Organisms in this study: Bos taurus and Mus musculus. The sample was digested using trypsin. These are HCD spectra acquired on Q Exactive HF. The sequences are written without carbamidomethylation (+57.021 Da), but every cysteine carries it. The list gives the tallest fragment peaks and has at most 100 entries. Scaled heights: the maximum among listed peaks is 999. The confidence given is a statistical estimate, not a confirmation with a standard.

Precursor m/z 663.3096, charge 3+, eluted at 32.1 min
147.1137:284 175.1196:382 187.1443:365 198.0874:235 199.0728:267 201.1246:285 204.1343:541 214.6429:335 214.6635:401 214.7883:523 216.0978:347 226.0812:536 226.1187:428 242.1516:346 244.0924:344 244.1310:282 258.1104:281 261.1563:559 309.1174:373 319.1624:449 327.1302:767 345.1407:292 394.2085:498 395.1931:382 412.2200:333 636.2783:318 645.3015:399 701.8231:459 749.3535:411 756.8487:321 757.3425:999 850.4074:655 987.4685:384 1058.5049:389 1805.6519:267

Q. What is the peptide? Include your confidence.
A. ENTIQSEQAHTLCSQNK
Reliability: 99%

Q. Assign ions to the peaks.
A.
mz,ion
147.11,y1
216.10,a2
226.08,b2-H2O
242.15,internal-IQ
244.09,b2
244.13,y2-NH3
258.11,internal-EQ
261.16,y2
327.13,b3-H2O
345.14,b3
636.28,y5
701.82,y12^2
749.35,y6
756.85,b13^2
757.34,y13-NH3^2
850.41,y7
987.47,y8
1058.50,y9

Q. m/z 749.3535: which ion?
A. At m/z 749.3535: y6, corresponding to the last 6 residues (LCSQNK), charge 1+.